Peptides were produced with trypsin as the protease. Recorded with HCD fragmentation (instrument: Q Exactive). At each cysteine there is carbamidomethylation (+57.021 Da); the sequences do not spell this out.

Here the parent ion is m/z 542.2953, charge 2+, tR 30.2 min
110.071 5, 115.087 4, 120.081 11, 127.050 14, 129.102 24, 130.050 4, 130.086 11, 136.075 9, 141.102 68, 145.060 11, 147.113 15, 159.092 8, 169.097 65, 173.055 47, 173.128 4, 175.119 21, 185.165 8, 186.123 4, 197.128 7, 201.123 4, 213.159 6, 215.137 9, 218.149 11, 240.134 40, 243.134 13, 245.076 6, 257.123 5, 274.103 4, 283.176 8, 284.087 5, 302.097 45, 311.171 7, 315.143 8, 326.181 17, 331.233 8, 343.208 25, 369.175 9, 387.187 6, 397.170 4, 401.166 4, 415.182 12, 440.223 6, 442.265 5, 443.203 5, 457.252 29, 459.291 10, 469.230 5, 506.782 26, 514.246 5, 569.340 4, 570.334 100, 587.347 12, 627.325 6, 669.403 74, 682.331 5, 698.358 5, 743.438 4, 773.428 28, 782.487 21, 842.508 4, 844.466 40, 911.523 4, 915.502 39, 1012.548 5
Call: GDELVLNPAR
How sure: very strong, 99%
Mods: none
Calculated monoisotopic mass: 1082.5720 Da
Bonds covered: 7 of 9
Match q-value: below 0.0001
Precursor neutral mass: 1082.576 Da
Order not fixed by the main ion series: G1-D2, P8-A9
Labelled peaks: 175.12: y(1), 343.21: y(3), 457.25: y(4), 570.33: y(5), 669.40: y(6), 782.49: y(7), 911.52: y(8), 173.06: b(2), 302.10: b(3), 415.18: b(4), 514.25: b(5), 326.18: y(3)-NH3, 440.22: y(4)-NH3, 284.09: b(3)-H2O, 397.17: b(4)-H2O, 145.06: a(2), 274.10: a(3), 387.19: a(4), 141.10: internal-PA-CO, 169.10: internal-PA, 185.17: internal-LV-CO, 213.16: internal-LV, 215.14: internal-EL-CO, 243.13: internal-EL, 245.08: internal-DE